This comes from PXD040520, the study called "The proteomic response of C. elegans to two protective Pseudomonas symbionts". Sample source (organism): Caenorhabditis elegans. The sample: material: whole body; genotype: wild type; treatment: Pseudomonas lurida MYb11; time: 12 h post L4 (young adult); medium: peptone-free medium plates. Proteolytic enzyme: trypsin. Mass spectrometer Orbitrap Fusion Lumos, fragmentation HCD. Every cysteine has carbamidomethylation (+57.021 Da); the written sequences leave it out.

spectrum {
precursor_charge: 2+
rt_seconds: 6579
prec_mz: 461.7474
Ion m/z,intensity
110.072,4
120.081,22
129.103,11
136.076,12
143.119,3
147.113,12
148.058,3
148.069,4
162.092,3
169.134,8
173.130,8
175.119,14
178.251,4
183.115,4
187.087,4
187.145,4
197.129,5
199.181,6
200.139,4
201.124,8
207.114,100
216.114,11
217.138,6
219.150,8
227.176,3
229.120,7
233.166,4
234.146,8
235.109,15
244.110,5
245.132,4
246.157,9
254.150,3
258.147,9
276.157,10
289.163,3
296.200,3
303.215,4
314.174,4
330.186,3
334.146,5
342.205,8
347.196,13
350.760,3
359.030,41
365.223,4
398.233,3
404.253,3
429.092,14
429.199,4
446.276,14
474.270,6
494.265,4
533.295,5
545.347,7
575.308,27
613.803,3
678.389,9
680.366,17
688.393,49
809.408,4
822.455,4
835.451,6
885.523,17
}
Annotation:
- y1, 147.113
- y2, 276.157
- y3, 347.196
- y5, 575.308
- y6, 688.393
- y7, 835.451
- b2, 235.109
- y1-H2O, 129.103
- y2-H2O, 258.147
- b3-H2O, 330.186
- a2, 207.114
- int. LD-CO, 201.124
- int. LD, 229.120
- int. LAE, 314.174
- int. LDL, 342.205
- int. DLAE, 429.199
- immonium F, 120.081
Best candidate: SFLDLAEK
Posterior probability: 99%
Elemental formula: C42H67N9O14 | Monoisotopic mass: 921.4807 Da | Share of listed intensity explained: 49% | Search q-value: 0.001 | Protein: Cytosolic Fe-S cluster assembly factor NUBP1 homolog (nubp-1, Q93459) | Residues: 300-307 | Measured neutral mass: 921.480 Da | Stretches of unproven order: D4-L5